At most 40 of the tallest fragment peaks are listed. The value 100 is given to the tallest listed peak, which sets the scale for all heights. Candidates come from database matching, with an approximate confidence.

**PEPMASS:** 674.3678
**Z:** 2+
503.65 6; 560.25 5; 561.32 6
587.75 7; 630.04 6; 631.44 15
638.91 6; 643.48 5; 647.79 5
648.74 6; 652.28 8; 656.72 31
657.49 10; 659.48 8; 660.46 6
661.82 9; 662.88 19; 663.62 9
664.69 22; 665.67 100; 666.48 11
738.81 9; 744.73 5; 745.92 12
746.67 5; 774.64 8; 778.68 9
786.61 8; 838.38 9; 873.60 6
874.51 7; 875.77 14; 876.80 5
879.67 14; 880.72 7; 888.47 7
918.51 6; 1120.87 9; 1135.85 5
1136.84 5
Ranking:
#1 QVLQTFAQDLGK - good, 90%
Monoisotopic mass: 1346.7194 Da
Cleavages seen: 4 of 11
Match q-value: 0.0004
Source protein: COP9 signalosome complex subunit 4 (COP8-1, D8QT86)
Protein positions: 59-70
Residues whose order the peaks leave open: Q1-V2, L3-Q4, A7-K12
Peak identities: y(6) = 631.44; p-18^2 = 665.67; y(7) = 778.68; y(8) = 879.67; y(8)+i = 880.72; y(10) = 1120.87

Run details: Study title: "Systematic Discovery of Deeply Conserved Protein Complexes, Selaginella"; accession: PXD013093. The sample was prepared from Selaginella moellendorffii. Proteins were subjected to digestion with trypsin. Data acquired on Orbitrap Fusion Lumos. The fragment scans are low resolution (about ±0.5 m/z).